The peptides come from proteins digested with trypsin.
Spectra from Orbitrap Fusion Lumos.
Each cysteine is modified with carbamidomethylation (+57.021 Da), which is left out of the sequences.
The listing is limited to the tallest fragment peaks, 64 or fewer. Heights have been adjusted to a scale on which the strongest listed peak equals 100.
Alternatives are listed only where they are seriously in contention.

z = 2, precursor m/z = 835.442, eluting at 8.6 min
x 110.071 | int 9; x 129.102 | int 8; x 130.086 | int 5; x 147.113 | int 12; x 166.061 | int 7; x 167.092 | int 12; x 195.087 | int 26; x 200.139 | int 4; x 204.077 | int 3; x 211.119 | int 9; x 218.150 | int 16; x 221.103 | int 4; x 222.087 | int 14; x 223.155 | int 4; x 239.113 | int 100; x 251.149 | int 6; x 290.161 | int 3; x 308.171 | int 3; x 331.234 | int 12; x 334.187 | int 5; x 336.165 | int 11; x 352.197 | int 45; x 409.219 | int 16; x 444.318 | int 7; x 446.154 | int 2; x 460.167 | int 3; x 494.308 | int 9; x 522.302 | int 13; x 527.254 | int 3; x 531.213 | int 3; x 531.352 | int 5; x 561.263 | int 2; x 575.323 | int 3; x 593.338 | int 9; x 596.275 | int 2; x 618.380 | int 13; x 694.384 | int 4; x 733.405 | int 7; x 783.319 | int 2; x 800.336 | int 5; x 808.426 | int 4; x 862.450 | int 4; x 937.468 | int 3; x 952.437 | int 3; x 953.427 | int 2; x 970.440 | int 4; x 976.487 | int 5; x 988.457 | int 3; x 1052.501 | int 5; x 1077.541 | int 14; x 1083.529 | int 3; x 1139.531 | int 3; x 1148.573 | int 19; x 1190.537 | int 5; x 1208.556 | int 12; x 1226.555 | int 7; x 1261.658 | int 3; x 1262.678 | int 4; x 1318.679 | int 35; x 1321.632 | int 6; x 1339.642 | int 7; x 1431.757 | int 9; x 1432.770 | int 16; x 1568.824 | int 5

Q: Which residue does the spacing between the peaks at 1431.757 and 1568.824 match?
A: Gap: 137.067 | Match: histidine (H) | Residue mass: 137.059

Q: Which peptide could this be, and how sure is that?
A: THLGLATNEDSSLLAK [very high]

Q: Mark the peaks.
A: 110.071 imm. H; 129.102 y1-H2O+; 130.086 y1-NH3+; 147.113 y1+; 200.139 y2-H2O+; 211.119 a2+; 218.150 y2+; 221.103 b2-H2O+; 223.155 internal-HL-CO; 239.113 b2+; 251.149 internal-HL; 308.171 internal-HLG; 331.234 y3+; 334.187 b3-H2O+; 352.197 b3+; 409.219 b4+; 444.318 y4+; 446.154 internal-NEDS; 460.167 internal-TNED; 494.308 a5+; 522.302 b5+; 531.352 y5+; 561.263 b11-H2O++; 575.323 b6-H2O+; 593.338 b6+; 618.380 y6+; 694.384 b7+; 733.405 y7+; 808.426 b8+; 862.450 y8+; 937.468 b9+; 976.487 y9+; 1052.501 b10+; 1077.541 y10+; 1139.531 b11+; 1148.573 y11+; 1208.556 b12-H2O+; 1226.555 b12+; 1261.658 y12+; 1318.679 y13+; 1321.632 b13-H2O+; 1339.642 b13+; 1431.757 y14+; 1432.770 y14+ isotope; 1568.824 y15+

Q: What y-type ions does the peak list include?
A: y1, y2, y3, y4, y5, y6, y7, y8, y9, y10, y11, y12, y13, y14 and y15.

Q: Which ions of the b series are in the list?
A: b2, b3, b4, b5, b6, b7, b8, b9, b10, b11, b12 and b13.

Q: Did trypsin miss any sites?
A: The peptide contains none.

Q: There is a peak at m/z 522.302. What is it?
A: At m/z 522.302: b5+, corresponding to the first 5 residues (THLGL), charge 1+.